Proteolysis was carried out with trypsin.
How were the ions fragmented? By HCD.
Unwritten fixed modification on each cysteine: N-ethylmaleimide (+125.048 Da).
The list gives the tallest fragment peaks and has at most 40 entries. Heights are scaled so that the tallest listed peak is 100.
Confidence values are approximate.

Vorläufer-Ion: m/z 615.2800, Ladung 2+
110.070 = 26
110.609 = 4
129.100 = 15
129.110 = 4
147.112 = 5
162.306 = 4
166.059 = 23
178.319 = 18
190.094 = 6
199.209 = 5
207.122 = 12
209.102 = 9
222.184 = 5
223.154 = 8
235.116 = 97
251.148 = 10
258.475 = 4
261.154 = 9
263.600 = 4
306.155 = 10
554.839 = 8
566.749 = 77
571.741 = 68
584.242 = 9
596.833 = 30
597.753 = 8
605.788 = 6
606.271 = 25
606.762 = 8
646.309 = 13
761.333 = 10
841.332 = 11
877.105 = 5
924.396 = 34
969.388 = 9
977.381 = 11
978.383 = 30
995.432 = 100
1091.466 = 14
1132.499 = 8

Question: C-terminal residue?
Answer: Lysine [K].

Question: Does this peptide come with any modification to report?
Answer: Modifications to report: none.

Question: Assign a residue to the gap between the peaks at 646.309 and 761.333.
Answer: The residue matching the gap of 115.024 is aspartate (D), residue mass 115.027.

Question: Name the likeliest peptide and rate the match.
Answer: PHAYDEQQNK
Confidence: 99%

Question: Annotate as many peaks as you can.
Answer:
| m/z | ion |
|---|---|
| 995.432 | y8 |
| 235.116 | b2 |
| 566.749 | y9++ |
| 924.396 | y7 |
| 110.070 | immonium H |
| 606.271 | prec-H2O++ |
| 129.100 | y1-H2O |
| 646.309 | y5 |
| 207.122 | a2 |
| 841.332 | b7 |
| 306.155 | b3 |
| 761.333 | y6 |
| 261.154 | y2 |
| 584.242 | b5 |
| 969.388 | b8 |
| 209.102 | internal HA |
| 606.762 | prec-NH3++ |
| 1132.499 | y9 |
| 147.112 | y1 |

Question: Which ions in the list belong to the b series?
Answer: b2, b3, b5, b7 and b8.

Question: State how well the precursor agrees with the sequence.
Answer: The calculated m/z is 615.2809, so the error is -1.5 ppm.